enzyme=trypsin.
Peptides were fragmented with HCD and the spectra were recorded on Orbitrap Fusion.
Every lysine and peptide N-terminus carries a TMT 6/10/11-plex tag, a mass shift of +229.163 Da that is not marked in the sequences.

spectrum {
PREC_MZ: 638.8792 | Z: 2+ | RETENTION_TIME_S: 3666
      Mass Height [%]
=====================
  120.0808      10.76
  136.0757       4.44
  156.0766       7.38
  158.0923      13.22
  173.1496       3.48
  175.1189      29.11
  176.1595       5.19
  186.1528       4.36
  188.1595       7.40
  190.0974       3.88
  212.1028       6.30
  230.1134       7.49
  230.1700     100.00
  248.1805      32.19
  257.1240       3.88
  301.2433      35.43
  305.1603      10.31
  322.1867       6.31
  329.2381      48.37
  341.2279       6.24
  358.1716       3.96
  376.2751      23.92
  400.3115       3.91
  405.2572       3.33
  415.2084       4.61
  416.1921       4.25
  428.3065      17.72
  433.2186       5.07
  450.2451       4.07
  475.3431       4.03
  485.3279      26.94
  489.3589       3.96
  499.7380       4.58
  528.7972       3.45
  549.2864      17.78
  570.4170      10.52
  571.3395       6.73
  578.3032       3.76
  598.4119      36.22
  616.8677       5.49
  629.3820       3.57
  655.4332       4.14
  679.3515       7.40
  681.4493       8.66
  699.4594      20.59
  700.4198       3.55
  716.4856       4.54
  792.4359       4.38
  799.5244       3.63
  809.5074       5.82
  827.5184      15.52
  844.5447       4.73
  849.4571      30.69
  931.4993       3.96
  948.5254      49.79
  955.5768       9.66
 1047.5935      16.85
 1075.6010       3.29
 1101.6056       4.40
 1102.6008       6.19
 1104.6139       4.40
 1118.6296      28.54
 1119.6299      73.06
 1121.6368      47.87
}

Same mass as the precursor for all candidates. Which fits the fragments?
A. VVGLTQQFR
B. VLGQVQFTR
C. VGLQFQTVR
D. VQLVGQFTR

The answer is A. A count of matched b and y ions gives 15 for A, 3 for B, 3 for C and 3 for D.

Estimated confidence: highly likely
Labelled peaks:
230.1700  intact tag
948.5254  y8
329.2381  b1
598.4119  b4
301.2433  a1
849.4571  y7
175.1189  y1
485.3279  b3
699.4594  b5
428.3065  b2
827.5184  b6
158.0923  y1-NH3
120.0808  imm F
570.4170  a4
305.1603  y2-NH3
955.5768  b7
681.4493  b5-H2O
230.1134  internal TQ
679.3515  y5
322.1867  y2
212.1028  internal TQ-H2O
809.5074  b6-H2O
433.2186  y3-NH3
792.4359  y6
450.2451  y3
931.4993  y8-NH3
358.1716  internal TQQ
400.3115  a2
257.1240  internal QQ
578.3032  y4
799.5244  a6